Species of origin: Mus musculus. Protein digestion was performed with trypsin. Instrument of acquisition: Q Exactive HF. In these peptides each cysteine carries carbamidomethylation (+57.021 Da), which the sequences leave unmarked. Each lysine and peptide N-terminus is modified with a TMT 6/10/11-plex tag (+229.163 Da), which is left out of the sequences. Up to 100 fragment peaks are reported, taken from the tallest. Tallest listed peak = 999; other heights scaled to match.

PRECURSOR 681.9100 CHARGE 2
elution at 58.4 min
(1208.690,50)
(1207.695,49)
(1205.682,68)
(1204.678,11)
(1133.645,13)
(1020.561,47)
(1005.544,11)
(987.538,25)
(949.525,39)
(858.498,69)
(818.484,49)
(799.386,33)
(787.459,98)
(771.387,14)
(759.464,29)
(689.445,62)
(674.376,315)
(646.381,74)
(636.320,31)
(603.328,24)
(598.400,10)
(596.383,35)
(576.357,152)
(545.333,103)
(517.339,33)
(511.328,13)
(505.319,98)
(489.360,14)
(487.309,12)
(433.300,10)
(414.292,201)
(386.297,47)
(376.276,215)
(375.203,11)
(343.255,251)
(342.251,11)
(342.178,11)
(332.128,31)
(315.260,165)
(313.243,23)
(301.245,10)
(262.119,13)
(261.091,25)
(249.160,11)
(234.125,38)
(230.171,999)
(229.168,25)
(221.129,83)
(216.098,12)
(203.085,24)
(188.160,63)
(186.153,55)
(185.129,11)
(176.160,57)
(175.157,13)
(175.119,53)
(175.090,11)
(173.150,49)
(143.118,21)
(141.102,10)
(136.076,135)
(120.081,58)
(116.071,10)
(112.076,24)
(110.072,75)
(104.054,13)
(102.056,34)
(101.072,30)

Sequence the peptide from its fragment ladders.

The precursor is at m/z 681.9100, its charge is 2+, and its neutral mass is 1361.805 Da.

Series: y; read from: C-terminus; start: water plus a proton (19.018):
y1 376.276: +357.258 = K(+229.16)
y2 505.319: +129.043 = E
y3 576.357: +71.038 = A
y4 689.445: +113.088 = L/I
y5 818.484: +129.039 = E
y6 949.525: +131.041 = M
y7 1020.561: +71.036 = A
Delta mass, final y ion to intact peptide (MH+): 342.25 = L/I with the terminal +229.16

b ions: N-terminus first, starting mass one proton (1.007):
b1 343.255: +342.248 = L/I with the terminal +229.16
b2 414.292: +71.037 = A
b3 545.333: +131.041 = M
b4 674.376: +129.043 = E
b5 787.459: +113.083 = L/I
b6 858.498: +71.039 = A
b7 987.538: +129.040 = E
Going from the last b ion to the whole peptide (MH+ minus water): 357.26 = K(+229.16)

Spectrum assigned to LAMEIAEK (calc. 1361.799 Da). Telling L from I takes more than these masses.

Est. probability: 99%
Matched peaks: tag ion (230.17), b_4 (674.38), b_1 (343.26), y_1 (376.28), b_2 (414.29), a_1 (315.26), y_3 (576.36), b_3 (545.33), y_2 (505.32), b_5 (787.46), a_4 (646.38), b_6 (858.50), y_4 (689.45), y_5 (818.48), y_7 (1020.56), a_2 (386.30), y_6 (949.53), imm E (102.06), a_3 (517.34), internal-AME (332.13), a_5 (759.46), b_7 (987.54), internal-ME (261.09), internal-AM (203.09), imm M (104.05), y_2-H2O (487.31), internal-IA (185.13), internal-AM-CO (175.09)